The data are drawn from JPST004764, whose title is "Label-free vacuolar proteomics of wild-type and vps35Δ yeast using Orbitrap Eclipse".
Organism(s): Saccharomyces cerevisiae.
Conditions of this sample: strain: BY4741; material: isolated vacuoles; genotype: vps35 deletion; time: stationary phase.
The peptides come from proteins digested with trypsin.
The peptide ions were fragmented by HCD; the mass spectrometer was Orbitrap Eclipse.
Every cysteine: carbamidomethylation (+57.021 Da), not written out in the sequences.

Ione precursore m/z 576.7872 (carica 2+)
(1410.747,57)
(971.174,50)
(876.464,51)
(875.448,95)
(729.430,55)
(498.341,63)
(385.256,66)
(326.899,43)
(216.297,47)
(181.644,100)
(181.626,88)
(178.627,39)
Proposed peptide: YNFDDIPIR
Probability correct: 0.90
Calculated monoisotopic mass: 1151.5611 Da | Share of listed intensity explained: 30% | Cleavages seen: 3 of 8 | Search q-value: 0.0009 | Stretches of unproven order: Y1-N2, F3-D5, P7-R9
Annotation: 385.256 y3; 498.341 y4; 875.448 y7